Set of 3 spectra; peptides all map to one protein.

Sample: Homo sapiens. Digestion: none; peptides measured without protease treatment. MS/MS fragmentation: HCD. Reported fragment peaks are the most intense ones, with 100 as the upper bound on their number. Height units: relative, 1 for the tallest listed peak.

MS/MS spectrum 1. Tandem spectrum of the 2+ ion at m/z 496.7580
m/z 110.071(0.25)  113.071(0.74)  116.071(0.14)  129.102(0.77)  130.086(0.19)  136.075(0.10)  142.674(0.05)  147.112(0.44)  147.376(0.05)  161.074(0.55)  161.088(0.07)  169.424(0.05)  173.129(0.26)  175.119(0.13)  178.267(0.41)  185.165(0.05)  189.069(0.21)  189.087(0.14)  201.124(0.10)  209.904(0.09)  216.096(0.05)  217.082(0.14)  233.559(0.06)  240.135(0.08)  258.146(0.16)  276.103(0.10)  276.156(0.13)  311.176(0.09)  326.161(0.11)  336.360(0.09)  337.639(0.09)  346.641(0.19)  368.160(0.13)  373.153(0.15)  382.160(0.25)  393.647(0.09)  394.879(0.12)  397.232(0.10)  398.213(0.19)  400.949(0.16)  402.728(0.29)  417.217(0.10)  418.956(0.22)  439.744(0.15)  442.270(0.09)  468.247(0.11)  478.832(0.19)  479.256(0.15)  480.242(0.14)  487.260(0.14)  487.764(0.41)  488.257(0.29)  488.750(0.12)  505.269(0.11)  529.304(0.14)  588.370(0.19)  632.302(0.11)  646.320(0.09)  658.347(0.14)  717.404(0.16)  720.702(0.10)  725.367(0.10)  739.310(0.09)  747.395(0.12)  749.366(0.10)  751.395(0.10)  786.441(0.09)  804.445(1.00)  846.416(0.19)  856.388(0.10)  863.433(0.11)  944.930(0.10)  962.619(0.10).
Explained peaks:
m/z 147.112: y1 +K
m/z 276.156: y2 +E
m/z 588.370: y5 +KAI
m/z 717.404: y6 +E
m/z 804.445: y7 +S
m/z 402.728: y7^2+
m/z 468.247: y8^2+ +M
m/z 189.069: b2 +GM
m/z 276.103: b3 +S
m/z 846.416: b8
m/z 129.102: y1-18
m/z 130.086: y1-17
m/z 258.146: y2-18
m/z 442.270: y4-18
m/z 786.441: y7-18
m/z 161.074: a2
Match: GMSEKAIEK, probability 0.99

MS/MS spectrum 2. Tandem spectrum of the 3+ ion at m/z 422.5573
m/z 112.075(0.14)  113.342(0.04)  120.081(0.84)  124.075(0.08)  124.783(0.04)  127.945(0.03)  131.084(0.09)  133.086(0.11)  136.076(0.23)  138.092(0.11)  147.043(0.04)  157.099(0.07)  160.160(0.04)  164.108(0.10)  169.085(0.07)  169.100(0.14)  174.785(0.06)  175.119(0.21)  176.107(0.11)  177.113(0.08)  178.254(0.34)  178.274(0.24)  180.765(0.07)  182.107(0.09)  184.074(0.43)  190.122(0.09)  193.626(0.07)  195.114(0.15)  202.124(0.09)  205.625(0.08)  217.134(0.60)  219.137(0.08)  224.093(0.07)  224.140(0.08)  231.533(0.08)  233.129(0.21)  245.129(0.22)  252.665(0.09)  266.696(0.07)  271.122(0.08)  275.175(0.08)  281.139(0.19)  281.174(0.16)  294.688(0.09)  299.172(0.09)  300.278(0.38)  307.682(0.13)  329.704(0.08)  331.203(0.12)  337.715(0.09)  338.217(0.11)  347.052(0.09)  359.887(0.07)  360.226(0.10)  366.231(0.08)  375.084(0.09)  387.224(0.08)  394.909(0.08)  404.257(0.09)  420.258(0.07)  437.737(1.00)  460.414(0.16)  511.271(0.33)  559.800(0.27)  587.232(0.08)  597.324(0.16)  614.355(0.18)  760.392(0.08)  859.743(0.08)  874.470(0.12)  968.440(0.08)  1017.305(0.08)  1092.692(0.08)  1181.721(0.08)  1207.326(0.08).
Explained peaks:
m/z 175.119: y1 +R
m/z 614.355: y4 +PWR
m/z 307.682: y4^2+
m/z 874.470: y6 +PY
m/z 437.737: y6^2+
m/z 511.271: y7^2+ +F
m/z 559.800: y8^2+ +P
m/z 245.129: b2 +FP
m/z 597.324: y4-17
m/z 299.172: y4-17^2+
m/z 760.392: y5-17
m/z 217.134: a2
m/z 120.081: imm F
m/z 136.076: imm Y
Match: FPFPYPWRR, probability 0.99

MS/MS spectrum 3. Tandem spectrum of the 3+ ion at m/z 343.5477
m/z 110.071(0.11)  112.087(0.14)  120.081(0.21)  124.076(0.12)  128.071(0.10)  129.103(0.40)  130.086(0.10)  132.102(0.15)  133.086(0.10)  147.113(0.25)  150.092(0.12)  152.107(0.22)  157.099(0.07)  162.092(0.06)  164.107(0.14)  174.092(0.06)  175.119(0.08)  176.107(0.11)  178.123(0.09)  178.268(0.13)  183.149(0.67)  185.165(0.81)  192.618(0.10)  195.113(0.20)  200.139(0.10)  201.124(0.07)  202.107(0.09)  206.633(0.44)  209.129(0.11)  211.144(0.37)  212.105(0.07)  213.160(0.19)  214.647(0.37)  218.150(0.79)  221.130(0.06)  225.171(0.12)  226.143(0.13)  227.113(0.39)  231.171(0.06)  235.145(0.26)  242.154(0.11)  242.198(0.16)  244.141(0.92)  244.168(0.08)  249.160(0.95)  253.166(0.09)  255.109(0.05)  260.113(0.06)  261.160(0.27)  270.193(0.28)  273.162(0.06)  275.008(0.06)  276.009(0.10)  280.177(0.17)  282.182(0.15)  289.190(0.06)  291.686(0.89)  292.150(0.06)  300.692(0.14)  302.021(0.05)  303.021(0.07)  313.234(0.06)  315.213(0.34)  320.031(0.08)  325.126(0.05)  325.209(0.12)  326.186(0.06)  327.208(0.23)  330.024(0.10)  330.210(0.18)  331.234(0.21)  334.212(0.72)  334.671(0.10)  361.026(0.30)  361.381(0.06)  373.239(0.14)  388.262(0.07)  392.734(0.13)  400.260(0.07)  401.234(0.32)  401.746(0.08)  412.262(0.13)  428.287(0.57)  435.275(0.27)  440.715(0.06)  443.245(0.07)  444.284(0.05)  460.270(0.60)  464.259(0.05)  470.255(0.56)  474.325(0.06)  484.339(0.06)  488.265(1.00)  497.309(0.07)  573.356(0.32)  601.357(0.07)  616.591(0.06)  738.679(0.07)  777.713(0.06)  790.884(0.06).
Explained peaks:
m/z 147.113: y1 +K
m/z 218.150: y2 +A
m/z 331.234: y3 +I
m/z 428.287: y4 +P
m/z 214.647: y4^2+
m/z 270.193: b2 +RL
m/z 401.234: b3 +M
m/z 488.265: b4 +S
m/z 129.103: y1-18
m/z 130.086: y1-17
m/z 200.139: y2-18
m/z 201.124: y2-17
m/z 253.166: b2-17
m/z 470.255: b4-18
m/z 242.198: a2
m/z 373.239: a3
m/z 460.270: a4
m/z 282.182: int PIA
m/z 112.087: imm R-17
Match: RLMSLPIAK, probability 0.99

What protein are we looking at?
Bombesin receptor-activated protein C6orf89 (C6orf89, Q6UWU4).

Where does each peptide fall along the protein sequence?
GMSEKAIEK (29-37), RLMSLPIAK (105-113), FPFPYPWRR (226-234).

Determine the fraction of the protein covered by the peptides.
Coverage = 27/347 residues = 8%.